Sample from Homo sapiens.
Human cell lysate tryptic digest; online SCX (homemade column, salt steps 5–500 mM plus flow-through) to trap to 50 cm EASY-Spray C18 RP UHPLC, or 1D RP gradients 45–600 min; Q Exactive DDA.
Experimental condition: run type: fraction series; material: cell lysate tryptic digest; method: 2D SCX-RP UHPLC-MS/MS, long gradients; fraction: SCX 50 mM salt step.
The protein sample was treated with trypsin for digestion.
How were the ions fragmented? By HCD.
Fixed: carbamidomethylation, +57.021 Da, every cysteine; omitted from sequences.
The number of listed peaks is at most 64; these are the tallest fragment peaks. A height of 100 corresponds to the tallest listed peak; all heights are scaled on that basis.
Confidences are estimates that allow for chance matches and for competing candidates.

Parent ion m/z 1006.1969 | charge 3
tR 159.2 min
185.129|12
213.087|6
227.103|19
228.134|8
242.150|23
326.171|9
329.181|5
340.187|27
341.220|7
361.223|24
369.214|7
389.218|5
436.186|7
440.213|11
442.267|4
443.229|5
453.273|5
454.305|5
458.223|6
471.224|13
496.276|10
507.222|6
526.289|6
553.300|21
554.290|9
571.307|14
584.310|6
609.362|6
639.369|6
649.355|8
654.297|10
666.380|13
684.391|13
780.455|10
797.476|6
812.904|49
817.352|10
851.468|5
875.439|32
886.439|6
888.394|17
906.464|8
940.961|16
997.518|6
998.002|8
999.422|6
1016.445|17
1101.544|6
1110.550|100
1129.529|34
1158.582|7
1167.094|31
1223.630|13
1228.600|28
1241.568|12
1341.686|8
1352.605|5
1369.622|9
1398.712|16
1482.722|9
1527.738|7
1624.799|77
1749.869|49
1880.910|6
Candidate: ETLNLLLPEIMPGLIQGYDNSESSVRK
Reliability: 0.90
Mods: none | Calculated monoisotopic mass: 3015.5587 Da | Precursor error: +3.4 ppm | Explained intensity: 52% | Cleavages seen: 10 of 26 | Protein match: CLIP-associating protein 2 (CLASP2, O75122) | Position in protein: 1212-1238 | Neutral mass: 3015.569 Da | Residues whose order the peaks leave open: E1-N4, P8-I10, P12-L14, G17-D19, N20-K27
Interpreted peaks:
mz,ion
213.087,b2-H2O+
227.103,PE internal
228.134,LN internal
326.171,b3-H2O+
329.181,TLN internal
340.187,LPE internal
341.220,LNL internal
440.213,b4-H2O+
442.267,TLNL internal
458.223,b4+
471.224,PEIM internal
553.300,b5-H2O+
571.307,b5+
666.380,b6-H2O+
684.391,b6+
780.455,b7-NH3+
797.476,b7+
875.439,y16++
906.464,y8+
940.961,y17++
1101.544,y20-H2O++
1110.550,y20++
1158.582,y21-NH3++
1167.094,y21++
1223.630,y22++
1241.568,y11+
1352.605,y12-NH3+
1369.622,y12+
1482.722,y13+
1749.869,y16+
1880.910,y17+
Likely also present: ALGFPEGLVIQAYFACEK, charge 2, m/z 1007.01; its peaks: b2+ 185.129, b3+ 242.150, b4+ 389.218, y3+ 436.186, y4+ 507.222, y6+ 817.352, y7+ 888.394, y8+ 1016.445, y9+ 1129.529, y10+ 1228.600, y11+ 1341.686, y12+ 1398.712, y13+ 1527.738, y14+ 1624.799